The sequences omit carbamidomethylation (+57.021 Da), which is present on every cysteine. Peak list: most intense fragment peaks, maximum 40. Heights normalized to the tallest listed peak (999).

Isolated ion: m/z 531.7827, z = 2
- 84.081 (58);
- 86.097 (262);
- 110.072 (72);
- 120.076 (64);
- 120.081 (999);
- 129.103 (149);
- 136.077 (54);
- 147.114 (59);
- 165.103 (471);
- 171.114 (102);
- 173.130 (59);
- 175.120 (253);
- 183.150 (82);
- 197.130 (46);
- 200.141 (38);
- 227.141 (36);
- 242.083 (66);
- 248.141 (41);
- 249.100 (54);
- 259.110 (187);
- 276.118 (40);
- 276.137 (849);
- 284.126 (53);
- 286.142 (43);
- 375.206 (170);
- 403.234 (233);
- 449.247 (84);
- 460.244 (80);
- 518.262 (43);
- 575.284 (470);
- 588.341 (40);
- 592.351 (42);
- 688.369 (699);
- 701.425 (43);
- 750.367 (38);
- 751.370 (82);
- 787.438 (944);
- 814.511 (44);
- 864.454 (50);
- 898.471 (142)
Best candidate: FQVIGDIDR (prob. 0.99)
Elemental formula: C47H75N13O15 | Error: +0.3 ppm | Backbone bonds with an ion: 6 of 8 | Neutral mass: 1061.551 Da
Annotation:
mz,ion
86.097,L/I immonium
120.081,F immonium
171.114,int(IG)
175.120,y1+
248.141,a2+
259.110,b2-NH3+
276.137,b2+
286.142,int(IGD)
375.206,b3+
403.234,y3+
449.247,y8-H2O++
518.262,y4+
575.284,y5+
688.369,y6+
787.438,y7+
898.471,y8-NH3+

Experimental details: Sample origin: Prevotella intermedia ATCC 25611 = DSM 20706. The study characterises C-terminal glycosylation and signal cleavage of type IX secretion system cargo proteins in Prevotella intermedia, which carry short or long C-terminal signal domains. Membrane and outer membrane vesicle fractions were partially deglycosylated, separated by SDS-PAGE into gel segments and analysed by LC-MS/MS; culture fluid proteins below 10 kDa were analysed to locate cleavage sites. Recorded for this sample: strain: ATCC 25611; medium: brain-heart infusion and tryptic soy broth with hemin, vitamin K and cysteine; time: 24 h growth. The digest was prepared with trypsin. Data were collected on Orbitrap Fusion Lumos.